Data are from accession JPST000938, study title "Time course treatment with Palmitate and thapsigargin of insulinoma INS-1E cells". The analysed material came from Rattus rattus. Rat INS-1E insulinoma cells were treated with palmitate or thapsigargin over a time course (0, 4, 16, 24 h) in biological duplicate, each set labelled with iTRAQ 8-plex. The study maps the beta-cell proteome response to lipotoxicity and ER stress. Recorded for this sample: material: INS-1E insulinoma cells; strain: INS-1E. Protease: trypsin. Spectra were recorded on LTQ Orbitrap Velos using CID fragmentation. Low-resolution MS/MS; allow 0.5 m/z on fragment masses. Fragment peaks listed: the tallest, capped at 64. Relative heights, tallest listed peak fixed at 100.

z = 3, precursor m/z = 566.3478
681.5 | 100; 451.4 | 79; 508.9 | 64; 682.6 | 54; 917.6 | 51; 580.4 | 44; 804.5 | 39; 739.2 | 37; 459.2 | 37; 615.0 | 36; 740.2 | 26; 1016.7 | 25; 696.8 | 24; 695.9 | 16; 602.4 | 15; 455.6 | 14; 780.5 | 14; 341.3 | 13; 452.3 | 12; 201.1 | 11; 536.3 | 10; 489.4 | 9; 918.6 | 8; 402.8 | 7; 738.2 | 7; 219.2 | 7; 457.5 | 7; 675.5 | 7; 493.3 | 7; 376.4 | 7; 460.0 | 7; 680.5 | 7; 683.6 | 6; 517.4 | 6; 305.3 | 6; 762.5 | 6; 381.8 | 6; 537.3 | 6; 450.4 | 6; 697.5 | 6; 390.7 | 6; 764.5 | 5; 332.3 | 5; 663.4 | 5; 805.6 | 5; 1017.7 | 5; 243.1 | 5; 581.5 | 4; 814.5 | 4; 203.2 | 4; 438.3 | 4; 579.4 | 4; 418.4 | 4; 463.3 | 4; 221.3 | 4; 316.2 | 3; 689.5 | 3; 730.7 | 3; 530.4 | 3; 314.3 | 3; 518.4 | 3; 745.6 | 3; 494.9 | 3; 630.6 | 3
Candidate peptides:
- [+304.2054]-ALLSDLVTEK[+304.2054] (99%)
Modifications: an iTRAQ 8-plex tag on the N-terminus and an iTRAQ 8-plex tag on K10 | Error: -1.0 ppm | Intensity explained: 68% | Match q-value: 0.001 | Observed mass: 1696.022 Da
Ions assigned:
- 341.3: y3^2+
- 376.4: b1
- 402.8: b5^2+
- 451.4: y1
- 452.3: y1 isotope
- 459.2: b6^2+
- 489.4: b2
- 508.9: b7^2+
- 580.4: y2
- 581.5: y2 isotope
- 602.4: b3
- 615.0: b9-18^2+
- 663.4: y3-18
- 681.5: y3
- 682.6: y3 isotope
- 689.5: b4
- 762.5: y4-18
- 780.5: y4
- 804.5: b5
- 805.6: b5 isotope
- 917.6: b6
- 918.6: b6 isotope
- 1016.7: b7
- 1017.7: b7 isotope